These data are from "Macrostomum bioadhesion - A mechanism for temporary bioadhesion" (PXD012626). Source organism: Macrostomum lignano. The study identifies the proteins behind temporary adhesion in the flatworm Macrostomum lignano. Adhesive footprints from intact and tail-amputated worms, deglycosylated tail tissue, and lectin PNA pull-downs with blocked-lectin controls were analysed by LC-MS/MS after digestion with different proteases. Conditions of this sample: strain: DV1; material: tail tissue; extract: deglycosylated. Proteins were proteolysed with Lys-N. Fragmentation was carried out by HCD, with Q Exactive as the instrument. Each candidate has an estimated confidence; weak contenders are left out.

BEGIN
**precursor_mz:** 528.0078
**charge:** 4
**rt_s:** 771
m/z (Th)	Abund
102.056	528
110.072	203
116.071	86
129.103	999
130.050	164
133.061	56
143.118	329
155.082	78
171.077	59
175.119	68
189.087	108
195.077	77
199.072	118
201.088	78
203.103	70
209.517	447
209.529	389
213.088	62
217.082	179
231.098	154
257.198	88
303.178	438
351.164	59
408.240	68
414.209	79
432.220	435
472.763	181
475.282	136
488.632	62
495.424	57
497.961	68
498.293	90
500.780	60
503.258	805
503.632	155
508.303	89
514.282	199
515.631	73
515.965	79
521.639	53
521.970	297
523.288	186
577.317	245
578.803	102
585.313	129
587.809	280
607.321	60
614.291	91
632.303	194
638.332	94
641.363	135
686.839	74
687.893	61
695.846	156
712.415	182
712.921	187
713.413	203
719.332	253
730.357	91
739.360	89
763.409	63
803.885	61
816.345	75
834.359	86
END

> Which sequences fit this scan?
KKKGGGGTTETETDSEAEGRA (99%)

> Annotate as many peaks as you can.
102.056 → immonium E
129.103 → b2(2+)
189.087 → internal TD-CO
199.072 → internal TD-H2O
201.088 → internal EA
203.103 → internal TT
213.088 → internal TE-H2O
217.082 → internal TD
231.098 → internal TE
257.198 → b2
303.178 → y3
351.164 → y7-H2O(2+)
408.240 → b9(2+)
414.209 → y4-H2O
432.220 → y4
472.763 → b10(2+)
503.258 → y5
514.282 → b11-H2O(2+)
523.288 → b11(2+)
578.803 → b12-H2O(2+)
587.809 → b12(2+)
614.291 → y6-H2O
632.303 → y6
638.332 → b13(2+)
686.839 → b14-H2O(2+)
695.846 → b14(2+)
719.332 → y7
730.357 → b15-H2O(2+)
739.360 → b15(2+)
803.885 → b16(2+)
816.345 → y8-H2O
834.359 → y8

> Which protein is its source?
Class II aldolase/adducin N-terminal domain-containing protein (BOX15_Mlig022882g1, A0A267F528), residues 600 to 620 (other genes whose proteins hold it: 1).

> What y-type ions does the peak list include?
y3, y4, y5, y6, y7 and y8.

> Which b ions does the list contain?
b2, b9, b10, b11, b12, b13, b14, b15 and b16.

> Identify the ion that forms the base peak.
What appears at m/z 129.103 is b2(2+), namely the first 2 residues (KK), charge 2+.